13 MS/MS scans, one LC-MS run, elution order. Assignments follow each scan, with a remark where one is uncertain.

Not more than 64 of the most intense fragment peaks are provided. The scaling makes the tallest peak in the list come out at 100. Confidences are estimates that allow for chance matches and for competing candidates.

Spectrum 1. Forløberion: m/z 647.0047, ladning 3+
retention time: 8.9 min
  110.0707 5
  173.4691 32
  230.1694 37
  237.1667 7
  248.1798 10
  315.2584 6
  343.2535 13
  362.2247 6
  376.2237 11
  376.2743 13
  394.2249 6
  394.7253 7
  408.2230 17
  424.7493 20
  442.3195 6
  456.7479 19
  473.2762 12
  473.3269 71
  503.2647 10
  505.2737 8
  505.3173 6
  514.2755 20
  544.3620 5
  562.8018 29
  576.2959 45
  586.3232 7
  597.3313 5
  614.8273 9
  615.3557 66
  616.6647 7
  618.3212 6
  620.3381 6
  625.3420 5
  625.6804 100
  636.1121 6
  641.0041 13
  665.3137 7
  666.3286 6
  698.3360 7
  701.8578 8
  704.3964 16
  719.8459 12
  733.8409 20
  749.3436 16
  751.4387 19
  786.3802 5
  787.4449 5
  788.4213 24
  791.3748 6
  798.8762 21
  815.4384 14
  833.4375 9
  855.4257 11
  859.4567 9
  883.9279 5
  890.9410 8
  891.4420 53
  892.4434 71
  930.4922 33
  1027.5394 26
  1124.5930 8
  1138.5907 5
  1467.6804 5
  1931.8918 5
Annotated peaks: none
Candidates, best first: none found
Neutral mass: 1937.992 Da

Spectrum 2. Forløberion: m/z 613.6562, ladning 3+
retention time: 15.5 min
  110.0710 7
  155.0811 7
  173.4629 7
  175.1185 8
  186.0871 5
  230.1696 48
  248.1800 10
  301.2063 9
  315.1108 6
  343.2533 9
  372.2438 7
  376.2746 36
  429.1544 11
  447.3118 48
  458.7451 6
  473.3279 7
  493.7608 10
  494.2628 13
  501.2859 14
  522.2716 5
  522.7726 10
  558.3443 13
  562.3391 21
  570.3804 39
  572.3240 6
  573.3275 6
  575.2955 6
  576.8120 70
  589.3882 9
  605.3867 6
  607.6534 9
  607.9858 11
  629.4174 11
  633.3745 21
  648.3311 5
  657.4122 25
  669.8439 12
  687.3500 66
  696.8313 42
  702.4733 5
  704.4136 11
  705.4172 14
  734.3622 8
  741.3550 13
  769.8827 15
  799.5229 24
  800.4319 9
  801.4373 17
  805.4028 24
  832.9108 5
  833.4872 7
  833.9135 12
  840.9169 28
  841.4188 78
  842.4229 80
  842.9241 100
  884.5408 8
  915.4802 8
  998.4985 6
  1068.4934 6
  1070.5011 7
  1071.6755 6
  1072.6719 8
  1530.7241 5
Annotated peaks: none
Candidates, best first: no reliable match
Neutral mass: 1837.947 Da

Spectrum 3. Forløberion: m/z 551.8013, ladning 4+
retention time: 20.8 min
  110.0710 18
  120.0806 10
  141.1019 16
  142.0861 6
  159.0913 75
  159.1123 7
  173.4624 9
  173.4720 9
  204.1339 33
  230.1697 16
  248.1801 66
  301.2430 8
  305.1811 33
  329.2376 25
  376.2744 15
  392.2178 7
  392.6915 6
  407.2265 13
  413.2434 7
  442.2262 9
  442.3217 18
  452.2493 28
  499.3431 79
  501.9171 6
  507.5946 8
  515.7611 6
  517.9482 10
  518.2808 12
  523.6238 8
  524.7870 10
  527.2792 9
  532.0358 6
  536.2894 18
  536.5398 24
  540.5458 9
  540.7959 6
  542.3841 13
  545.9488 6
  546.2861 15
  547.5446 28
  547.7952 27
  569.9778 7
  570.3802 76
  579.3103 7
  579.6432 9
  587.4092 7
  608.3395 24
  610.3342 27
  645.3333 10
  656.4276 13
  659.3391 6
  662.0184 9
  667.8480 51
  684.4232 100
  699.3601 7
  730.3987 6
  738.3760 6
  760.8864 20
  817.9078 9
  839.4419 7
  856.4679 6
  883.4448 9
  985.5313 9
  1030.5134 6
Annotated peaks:
376.2744,y1
610.3342,y9(2+)
407.2265,y9(3+)
667.8480,y10(2+)
760.8864,y11(2+)
507.5946,y11(3+)
817.9078,y12(2+)
329.2376,b1
442.3217,b2
499.3431,b3
570.3802,b4
684.4232,b5
985.5313,b7
659.3391,y10-NH3(2+)
301.2430,a1
542.3841,a4
656.4276,a5
547.5446,prec-NH3(4+)
110.0710,imm. H
120.0806,imm. F
159.0913,imm. W
230.1697,tag ion
547.7952,prec-NH3(4+)+i
Candidates, best first:
1) [+229.1629]-VLGANWDGSTH[+57.0215]GVFTK[+229.1629]: 0.65
2) something unlisted: 0.35
Neutral mass: 2203.176 Da

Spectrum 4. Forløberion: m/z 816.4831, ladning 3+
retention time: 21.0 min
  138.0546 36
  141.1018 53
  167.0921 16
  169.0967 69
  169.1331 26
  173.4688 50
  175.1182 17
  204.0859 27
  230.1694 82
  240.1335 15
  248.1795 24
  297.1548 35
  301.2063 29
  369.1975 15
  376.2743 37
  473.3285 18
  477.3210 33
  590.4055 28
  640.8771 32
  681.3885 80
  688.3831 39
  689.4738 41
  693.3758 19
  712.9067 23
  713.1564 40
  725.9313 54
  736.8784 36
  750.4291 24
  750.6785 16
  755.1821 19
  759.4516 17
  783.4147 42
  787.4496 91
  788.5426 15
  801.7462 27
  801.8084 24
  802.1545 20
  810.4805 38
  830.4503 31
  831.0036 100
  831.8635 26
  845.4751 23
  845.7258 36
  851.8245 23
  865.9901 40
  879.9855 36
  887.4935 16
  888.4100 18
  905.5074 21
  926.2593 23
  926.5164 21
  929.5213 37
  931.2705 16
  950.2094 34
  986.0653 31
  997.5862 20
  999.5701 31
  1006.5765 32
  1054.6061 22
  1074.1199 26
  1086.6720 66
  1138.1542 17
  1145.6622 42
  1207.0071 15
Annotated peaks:
376.2743,y1
477.3210,y2
590.4055,y3
689.4738,y4
788.5426,y5
1086.6720,y8
640.8771,y9(2+)
725.9313,y11(2+)
831.0036,y13(2+)
1074.1199,y18(2+)
301.2063,b1
688.3831,b5
787.4496,b6
997.5862,b8
1054.6061,b9
681.3885,b11(2+)
830.4503,b14(2+)
879.9855,b15(2+)
929.5213,b16(2+)
986.0653,b17(2+)
759.4516,a6
810.4805,prec-H2O(3+)
230.1694,tag ion
Candidates, best first:
1) [+229.1629]-ATGQTVPIGIH[+57.0215]PSNVVITK[+229.1629]: 0.90
Monoisotopic mass: 2446.4313 Da; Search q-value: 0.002; Neutral mass: 2446.427 Da

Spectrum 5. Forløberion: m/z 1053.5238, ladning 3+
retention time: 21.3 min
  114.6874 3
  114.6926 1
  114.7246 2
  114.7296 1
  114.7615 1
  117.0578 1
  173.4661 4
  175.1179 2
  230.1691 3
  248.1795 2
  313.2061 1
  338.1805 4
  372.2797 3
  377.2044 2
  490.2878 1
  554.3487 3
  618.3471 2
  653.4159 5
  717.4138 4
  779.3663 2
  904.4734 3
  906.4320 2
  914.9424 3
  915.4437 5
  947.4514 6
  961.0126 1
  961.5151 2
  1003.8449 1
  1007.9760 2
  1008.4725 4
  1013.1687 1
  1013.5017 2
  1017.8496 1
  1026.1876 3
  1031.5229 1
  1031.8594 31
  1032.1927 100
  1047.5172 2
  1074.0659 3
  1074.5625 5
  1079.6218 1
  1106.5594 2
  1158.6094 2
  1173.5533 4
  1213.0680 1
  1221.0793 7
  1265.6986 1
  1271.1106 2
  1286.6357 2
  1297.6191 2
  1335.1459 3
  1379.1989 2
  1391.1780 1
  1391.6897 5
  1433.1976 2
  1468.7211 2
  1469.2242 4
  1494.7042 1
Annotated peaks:
175.1179,y1
338.1805,y2
779.3663,y6
947.4514,y8
1173.5533,y10
1286.6357,y11
914.9424,y15(2+)
1007.9760,y17(2+)
1221.0793,y21(2+)
1391.1780,y24(2+)
377.2044,b1
490.2878,b2
618.3471,b3
717.4138,b4
906.4320,y15-NH3(2+)
554.3487,b3-CH4SO
653.4159,b4-CH4SO
1079.6218,b8-CH4SO
1265.6986,b10-CH4SO
1031.8594,prec-CH4SO(3+)
1047.5172,prec-NH3(3+)
230.1691,tag ion
915.4437,y15(2+)+i
1008.4725,y17(2+)+i
1032.1927,prec-CH4SO(3+)+i
1391.6897,y24(2+)+i
Candidates, best first:
1) [+229.1629]-M[+15.9949]IQVPLSEGEQREELPEPAPSQEYR as its M+1 isotope: 0.98
Monoisotopic mass: 3156.5600 Da; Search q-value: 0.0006; Neutral mass: 3157.550 Da (M+1 peak)

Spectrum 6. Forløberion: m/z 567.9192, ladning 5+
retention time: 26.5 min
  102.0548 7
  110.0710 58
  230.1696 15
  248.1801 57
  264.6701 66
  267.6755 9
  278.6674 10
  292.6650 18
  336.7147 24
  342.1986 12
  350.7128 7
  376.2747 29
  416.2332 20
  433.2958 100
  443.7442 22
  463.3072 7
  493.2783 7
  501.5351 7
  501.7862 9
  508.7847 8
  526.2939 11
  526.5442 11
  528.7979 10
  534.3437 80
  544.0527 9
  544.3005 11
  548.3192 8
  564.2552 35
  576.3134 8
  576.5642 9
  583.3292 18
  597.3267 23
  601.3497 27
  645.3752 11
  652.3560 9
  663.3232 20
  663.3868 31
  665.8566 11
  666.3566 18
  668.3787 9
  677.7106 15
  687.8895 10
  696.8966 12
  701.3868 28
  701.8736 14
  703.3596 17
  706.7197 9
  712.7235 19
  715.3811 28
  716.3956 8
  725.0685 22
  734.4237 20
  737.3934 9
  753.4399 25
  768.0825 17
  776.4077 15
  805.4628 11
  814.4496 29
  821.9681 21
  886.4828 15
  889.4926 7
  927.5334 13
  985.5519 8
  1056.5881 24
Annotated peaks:
376.2747,y1
433.2958,y2
534.3437,y3
267.6755,y3(2+)
663.3868,y4
734.4237,y5
805.4628,y6
416.2332,b2
677.7106,b14(3+)
701.3868,b15(3+)
725.0685,b16(3+)
768.0825,b17(3+)
645.3752,y4-H2O
102.0548,imm. E
110.0710,imm. H
230.1696,tag ion
Candidates, best first:
1) [+229.1629]-ADK[+229.1629]VADVAH[+57.0215]HITAWAAETGK[+229.1629]: 0.15
2) [+229.1629]-ADK[+229.1629]VADVAHH[+57.0215]ITAWAAETGK[+229.1629]: 0.15
3) something unlisted: 0.70
These differ only in where the modification sits.
Neutral mass: 2834.560 Da

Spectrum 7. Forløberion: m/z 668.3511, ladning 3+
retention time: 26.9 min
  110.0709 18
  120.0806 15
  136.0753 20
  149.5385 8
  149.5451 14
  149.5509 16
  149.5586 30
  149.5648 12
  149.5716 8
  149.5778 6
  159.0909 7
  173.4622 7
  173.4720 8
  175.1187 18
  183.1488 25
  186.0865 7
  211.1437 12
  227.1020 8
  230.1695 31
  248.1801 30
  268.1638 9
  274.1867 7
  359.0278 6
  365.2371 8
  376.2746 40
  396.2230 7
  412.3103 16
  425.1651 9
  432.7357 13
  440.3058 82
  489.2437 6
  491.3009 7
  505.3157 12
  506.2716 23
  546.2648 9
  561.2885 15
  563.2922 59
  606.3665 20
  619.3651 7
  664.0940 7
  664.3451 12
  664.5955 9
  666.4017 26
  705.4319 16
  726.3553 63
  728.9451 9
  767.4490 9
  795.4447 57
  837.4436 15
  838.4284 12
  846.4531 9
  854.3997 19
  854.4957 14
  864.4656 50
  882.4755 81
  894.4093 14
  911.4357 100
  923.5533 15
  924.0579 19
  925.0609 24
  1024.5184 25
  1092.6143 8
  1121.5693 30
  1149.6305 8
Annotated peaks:
175.1187,y1
506.2716,y4
563.2922,y5
726.3553,y6
911.4357,y8
1024.5184,y9
1121.5693,y10
561.2885,y10(2+)
440.3058,b2
666.4017,b4
795.4447,b5
882.4755,b6
1092.6143,b8
1149.6305,b9
489.2437,y4-NH3
546.2648,y5-NH3
894.4093,y8-NH3
864.4656,b6-H2O
412.3103,a2
767.4490,a5
183.1488,int(IP-CO)
186.0865,int(GQ)
211.1437,int(IP)
227.1020,int(PE)
268.1638,int(PLG)
396.2230,int(PLGQ)
120.0806,imm. F
136.0753,imm. Y
230.1695,tag ion
Candidates, best first:
1) [+229.1629]-PIPEESPLGQYGPSFR: 0.99
Monoisotopic mass: 2002.0363 Da; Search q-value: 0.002; Neutral mass: 2002.031 Da

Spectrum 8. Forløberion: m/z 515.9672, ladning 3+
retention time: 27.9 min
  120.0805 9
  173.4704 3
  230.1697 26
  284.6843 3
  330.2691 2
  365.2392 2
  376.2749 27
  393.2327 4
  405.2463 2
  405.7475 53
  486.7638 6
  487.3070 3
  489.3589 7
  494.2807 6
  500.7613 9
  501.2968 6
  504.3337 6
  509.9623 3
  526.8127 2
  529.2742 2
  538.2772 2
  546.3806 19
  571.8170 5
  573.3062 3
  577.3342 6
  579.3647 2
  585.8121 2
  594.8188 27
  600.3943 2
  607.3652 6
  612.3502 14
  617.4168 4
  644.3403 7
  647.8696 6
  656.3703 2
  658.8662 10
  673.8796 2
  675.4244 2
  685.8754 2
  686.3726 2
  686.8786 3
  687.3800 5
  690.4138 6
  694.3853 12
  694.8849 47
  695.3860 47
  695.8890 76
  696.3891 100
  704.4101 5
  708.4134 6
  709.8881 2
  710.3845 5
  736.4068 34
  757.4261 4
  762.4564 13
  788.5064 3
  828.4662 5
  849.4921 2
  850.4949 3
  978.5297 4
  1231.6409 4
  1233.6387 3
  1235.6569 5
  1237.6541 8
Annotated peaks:
376.2749,y1
489.3589,y2
546.3806,y3
405.7475,y5(2+)
526.8127,y7(2+)
577.3342,y8(2+)
393.2327,b1
494.2807,b2
607.3652,b3
736.4068,b4
849.4921,b5
365.2392,a1
579.3647,a3
708.4134,a4
509.9623,prec-H2O(3+)
230.1697,tag ion
Candidates, best first:
1) [+229.1629]-YTLELEGLK[+229.1629], carrying a sodium ion in place of a proton (+21.982 Da) at an undetermined site: 0.90
Neutral mass: 1544.880 Da

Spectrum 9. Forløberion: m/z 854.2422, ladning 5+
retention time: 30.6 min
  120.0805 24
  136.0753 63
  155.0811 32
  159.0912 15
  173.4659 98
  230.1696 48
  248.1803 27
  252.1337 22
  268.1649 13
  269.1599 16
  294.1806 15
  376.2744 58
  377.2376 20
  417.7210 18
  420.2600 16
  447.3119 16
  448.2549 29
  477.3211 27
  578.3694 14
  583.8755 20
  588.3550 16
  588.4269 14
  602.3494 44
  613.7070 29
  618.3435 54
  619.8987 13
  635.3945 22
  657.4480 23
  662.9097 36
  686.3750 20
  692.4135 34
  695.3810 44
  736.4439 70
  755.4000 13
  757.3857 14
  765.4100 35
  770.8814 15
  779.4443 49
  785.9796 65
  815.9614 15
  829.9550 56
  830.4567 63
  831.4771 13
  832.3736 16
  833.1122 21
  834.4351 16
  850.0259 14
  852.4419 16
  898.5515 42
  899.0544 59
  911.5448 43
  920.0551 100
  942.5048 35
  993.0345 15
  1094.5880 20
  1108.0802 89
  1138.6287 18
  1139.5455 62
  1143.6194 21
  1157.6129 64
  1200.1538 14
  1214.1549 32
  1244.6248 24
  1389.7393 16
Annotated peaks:
376.2744,y1
477.3211,y2
578.3694,y3
635.3945,y4
692.4135,y5
779.4443,y6
942.5048,y7
1138.6287,y9
618.3435,y10(2+)
695.3810,y12(2+)
377.2376,b1
602.3494,b4
765.4100,b5
852.4419,b6
1139.5455,b9
686.3750,y12-H2O(2+)
834.4351,b6-H2O
252.1337,int(PGP)
268.1649,int(PGI)
294.1806,int(PPV)
448.2549,int(PGPPV)
120.0805,imm. F
136.0753,imm. Y
230.1696,tag ion
Candidates, best first:
1) [+229.1629]-FPGAYSATDPGILVNIHSAM[+15.9949]NNYVVPGPPVYSGGTTK[+229.1629] as its M+1 isotope: 0.50
2) [+229.1629]-FPGAYSATDPGILVNIHSAM[+15.9949]N[+0.9840]NYVVPGPPVYSGGTTK[+229.1629]: 0.10
3) [+229.1629]-FPGAYSATDPGILVN[+0.9840]IHSAM[+15.9949]NNYVVPGPPVYSGGTTK[+229.1629]: 0.10
4) [+229.1629]-FPGAYSATDPGILVNIHSAM[+15.9949]NN[+0.9840]YVVPGPPVYSGGTTK[+229.1629]: 0.10
5) something unlisted: 0.20
A deamidated peptide is hard to tell from a heavier isotope of the unmodified one.
Neutral mass: 4266.175 Da (M+1 peak)

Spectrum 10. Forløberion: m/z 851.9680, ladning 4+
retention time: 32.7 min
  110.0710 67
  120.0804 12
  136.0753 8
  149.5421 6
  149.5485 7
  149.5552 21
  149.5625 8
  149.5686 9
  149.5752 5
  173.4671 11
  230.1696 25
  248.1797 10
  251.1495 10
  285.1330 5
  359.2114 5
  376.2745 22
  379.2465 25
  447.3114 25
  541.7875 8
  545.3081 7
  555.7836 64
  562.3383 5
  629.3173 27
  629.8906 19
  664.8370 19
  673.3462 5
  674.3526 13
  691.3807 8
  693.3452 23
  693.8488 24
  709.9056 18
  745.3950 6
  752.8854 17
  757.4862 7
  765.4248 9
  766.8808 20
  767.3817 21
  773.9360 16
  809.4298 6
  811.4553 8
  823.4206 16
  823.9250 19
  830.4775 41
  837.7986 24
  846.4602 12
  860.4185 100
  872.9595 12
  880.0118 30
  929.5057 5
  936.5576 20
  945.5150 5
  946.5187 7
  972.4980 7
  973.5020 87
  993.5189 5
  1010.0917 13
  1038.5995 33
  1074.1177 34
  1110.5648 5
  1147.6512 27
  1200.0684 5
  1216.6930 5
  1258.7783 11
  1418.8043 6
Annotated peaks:
376.2745,y1
447.3114,y2
562.3383,y3
691.3807,y4
1258.7783,y7
629.8906,y7(2+)
1418.8043,y8
709.9056,y8(2+)
773.9360,y9(2+)
830.4775,y10(2+)
880.0118,y11(2+)
936.5576,y12(2+)
1010.0917,y13(2+)
1038.5995,y14(2+)
1074.1177,y15(2+)
1147.6512,y16(2+)
359.2114,b1
545.3081,b3
674.3526,b4
745.3950,b5
860.4185,b6
973.5020,b7
1110.5648,b8
555.7836,b8(2+)
629.3173,b9(2+)
664.8370,b10(2+)
693.3452,b11(2+)
766.8808,b12(2+)
823.4206,b13(2+)
872.9595,b14(2+)
929.5057,b15(2+)
993.5189,b16(2+)
251.1495,int(LH)
285.1330,int(HF)
110.0710,imm. H
120.0804,imm. F
230.1696,tag ion
693.8488,b11(2+)+i
767.3817,b12(2+)+i
823.9250,b13(2+)+i
Candidates, best first:
1) [+229.1629]-ESVEADLHFAGFLVLQC[+57.0215]PLK[+229.1629]EDAK[+229.1629] as its M+1 isotope: 0.99
Monoisotopic mass: 3402.8466 Da; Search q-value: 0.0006; Neutral mass: 3403.843 Da (M+1 peak)

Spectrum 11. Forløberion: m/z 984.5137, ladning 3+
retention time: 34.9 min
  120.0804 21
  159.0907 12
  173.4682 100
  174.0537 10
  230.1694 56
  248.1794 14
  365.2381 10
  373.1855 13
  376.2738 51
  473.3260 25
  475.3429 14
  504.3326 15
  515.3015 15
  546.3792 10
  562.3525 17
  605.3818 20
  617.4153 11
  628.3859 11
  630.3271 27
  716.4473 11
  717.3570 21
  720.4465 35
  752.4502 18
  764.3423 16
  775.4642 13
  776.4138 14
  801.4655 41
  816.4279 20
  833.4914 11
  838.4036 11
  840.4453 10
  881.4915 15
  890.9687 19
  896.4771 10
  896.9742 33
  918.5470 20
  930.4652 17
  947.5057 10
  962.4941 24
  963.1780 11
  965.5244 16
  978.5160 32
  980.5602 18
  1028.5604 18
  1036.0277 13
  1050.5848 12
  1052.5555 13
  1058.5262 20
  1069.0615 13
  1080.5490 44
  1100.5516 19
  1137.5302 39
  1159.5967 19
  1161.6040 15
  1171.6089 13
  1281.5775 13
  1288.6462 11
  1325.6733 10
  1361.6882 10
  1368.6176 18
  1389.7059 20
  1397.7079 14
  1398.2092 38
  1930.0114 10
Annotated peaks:
376.2738,y1
504.3326,y2
605.3818,y3
752.4502,y4
881.4915,y5
1028.5604,y6
1159.5967,b9
896.9742,b14(2+)
962.4941,b15(2+)
1036.0277,b16(2+)
1100.5516,b17(2+)
1288.6462,b20(2+)
717.3570,y9-NH3(2+)
978.5160,prec-H2O(3+)
120.0804,imm. F
230.1694,tag ion
Candidates, best first:
1) TK[+229.1629]GVEDSVNQLTQYMFEFTQK[+229.1629]: 0.90
Monoisotopic mass: 2950.5152 Da; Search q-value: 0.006; Neutral mass: 2950.519 Da

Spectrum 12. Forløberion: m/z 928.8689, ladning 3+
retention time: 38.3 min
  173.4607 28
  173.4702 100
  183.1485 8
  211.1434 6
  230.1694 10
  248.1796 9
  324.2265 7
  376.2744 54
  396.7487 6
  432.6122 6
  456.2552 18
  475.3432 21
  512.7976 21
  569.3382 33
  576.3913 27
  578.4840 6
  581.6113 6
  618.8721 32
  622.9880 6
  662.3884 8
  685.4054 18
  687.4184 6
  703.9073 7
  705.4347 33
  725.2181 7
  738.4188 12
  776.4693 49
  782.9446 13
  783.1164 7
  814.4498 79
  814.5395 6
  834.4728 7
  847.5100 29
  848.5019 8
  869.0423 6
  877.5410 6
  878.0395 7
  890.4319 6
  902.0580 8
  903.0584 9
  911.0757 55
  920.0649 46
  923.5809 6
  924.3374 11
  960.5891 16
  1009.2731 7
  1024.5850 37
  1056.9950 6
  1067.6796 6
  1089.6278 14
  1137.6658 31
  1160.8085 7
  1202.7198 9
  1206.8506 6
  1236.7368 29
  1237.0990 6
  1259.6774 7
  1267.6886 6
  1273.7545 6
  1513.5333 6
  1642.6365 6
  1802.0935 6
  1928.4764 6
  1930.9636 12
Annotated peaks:
376.2744,y1
475.3432,y2
576.3913,y3
705.4347,y4
776.4693,y5
847.5100,y6
960.5891,y7
1089.6278,y8
1202.7198,y9
1273.7545,y10
685.4054,b4
814.4498,b5
1024.5850,b7
1137.6658,b8
1236.7368,b9
687.4184,y4-H2O
183.1485,int(PL-CO)
211.1434,int(PL)
324.2265,int(PLL)
230.1694,tag ion
Candidates, best first:
1) [+229.1629]-ENVLQ[+0.9840]PLLVSTSAIELAAETVK[+229.1629]: 0.95
Monoisotopic mass: 2783.5938 Da; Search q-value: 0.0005; Neutral mass: 2783.585 Da

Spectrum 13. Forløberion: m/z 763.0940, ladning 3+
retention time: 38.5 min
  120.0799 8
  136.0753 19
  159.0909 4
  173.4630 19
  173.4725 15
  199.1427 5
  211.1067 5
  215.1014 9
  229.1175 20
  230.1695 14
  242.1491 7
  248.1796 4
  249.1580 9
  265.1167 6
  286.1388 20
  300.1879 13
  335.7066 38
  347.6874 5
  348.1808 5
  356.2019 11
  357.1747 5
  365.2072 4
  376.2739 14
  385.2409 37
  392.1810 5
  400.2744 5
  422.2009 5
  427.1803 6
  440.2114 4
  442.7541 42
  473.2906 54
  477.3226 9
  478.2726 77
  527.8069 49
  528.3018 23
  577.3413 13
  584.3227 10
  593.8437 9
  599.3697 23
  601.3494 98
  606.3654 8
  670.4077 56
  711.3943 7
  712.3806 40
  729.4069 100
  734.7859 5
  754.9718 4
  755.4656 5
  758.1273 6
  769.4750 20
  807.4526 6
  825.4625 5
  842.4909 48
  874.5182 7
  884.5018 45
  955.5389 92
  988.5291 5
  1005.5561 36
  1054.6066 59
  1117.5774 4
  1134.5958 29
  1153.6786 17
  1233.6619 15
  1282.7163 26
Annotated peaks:
376.2739,y1
473.2906,y2
601.3494,y3
729.4069,y4
365.2072,y4(2+)
842.4909,y5
1005.5561,y6
1134.5958,y7
1233.6619,y8
400.2744,b2
599.3697,b4
670.4077,b5
769.4750,b6
884.5018,b7
955.5389,b8
1054.6066,b9
1153.6786,b10
1282.7163,b11
584.3227,y3-NH3
711.3943,y4-H2O
712.3806,y4-NH3
825.4625,y5-NH3
988.5291,y6-NH3
1117.5774,y7-NH3
199.1427,int(VV)
211.1067,int(VE-H2O)
215.1014,int(VD)
229.1175,int(VE)
242.1491,int(IQ)
286.1388,int(AVD)
357.1747,int(AAVD)
392.1810,int(VEY)
136.0753,imm. Y
230.1695,tag ion
Candidates, best first:
1) [+229.1629]-GIQAAVDAVVEYLQQN[-17.0265]K[+229.1629]: 0.70
2) something unlisted: 0.30
Neutral mass: 2286.260 Da

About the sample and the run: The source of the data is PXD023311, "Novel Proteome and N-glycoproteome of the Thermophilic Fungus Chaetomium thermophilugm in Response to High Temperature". The biological material was derived from Thermochaetoides thermophila. Sample conditions: strain: CGMCC 3.17990; material: mycelium; medium: CCM medium; time: 3 days growth; temperature: 30, 50 and 55 °C mixed in one TMT set; fraction: 4. Digestion: trypsin. Instrument: Q Exactive Plus; fragmentation: HCD.